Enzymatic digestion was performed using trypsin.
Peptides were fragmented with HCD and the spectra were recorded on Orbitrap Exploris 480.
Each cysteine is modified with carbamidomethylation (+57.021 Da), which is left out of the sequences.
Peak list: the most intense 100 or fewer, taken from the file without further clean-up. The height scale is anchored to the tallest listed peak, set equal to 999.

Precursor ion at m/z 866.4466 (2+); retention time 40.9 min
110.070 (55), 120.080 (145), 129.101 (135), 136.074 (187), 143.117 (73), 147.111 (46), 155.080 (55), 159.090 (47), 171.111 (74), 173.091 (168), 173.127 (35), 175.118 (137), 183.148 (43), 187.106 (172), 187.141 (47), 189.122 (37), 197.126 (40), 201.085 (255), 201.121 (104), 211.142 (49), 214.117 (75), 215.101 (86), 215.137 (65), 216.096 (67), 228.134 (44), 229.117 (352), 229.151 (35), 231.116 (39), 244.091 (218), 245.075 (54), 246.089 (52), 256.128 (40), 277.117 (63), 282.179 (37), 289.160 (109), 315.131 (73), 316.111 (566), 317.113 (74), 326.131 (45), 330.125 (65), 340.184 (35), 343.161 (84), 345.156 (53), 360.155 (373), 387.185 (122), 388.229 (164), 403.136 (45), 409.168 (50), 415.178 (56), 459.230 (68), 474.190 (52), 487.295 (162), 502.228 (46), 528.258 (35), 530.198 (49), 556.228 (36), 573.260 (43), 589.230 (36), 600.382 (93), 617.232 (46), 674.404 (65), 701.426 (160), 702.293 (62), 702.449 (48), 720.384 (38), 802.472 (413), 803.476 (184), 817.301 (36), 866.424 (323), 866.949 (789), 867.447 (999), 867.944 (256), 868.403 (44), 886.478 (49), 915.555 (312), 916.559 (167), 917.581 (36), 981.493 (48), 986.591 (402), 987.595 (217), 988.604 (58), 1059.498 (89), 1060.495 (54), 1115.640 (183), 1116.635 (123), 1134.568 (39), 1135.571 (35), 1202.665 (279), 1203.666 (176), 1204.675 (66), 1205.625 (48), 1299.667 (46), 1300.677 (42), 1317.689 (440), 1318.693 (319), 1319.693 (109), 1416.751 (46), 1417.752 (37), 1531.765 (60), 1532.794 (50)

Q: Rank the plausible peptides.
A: AEDVDSEALTTLVVNR, probability 0.99

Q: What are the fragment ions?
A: 316.111 (b3), 1317.689 (y12), 802.472 (y7), 986.591 (y9), 1318.693 (y12 13C), 915.555 (y8), 1202.665 (y11), 201.085 (b2), 987.595 (y9 13C), 803.476 (y7 13C), 1115.640 (y10), 1203.666 (y11 13C), 187.106 (internal DV-28), 173.091 (a2), 916.559 (y8 13C), 388.229 (y3), 487.295 (y4), 701.426 (y6), 175.118 (y1), 1116.635 (y10 13C), 387.185 (a4), 289.160 (y2), 1319.693 (y12 13C2), 600.382 (y5), 215.101 (internal DV), 214.117 (internal VN), 317.113 (b3 13C), 1204.675 (y11 13C2), 215.137 (internal LT), 330.125 (internal DVD), 988.604 (y9 13C2), 415.178 (b4), 245.075 (internal ED), 187.141 (internal LT-28), 617.232 (b6), 1416.751 (y13), 197.126 (internal LT-18), 1417.752 (y13 13C)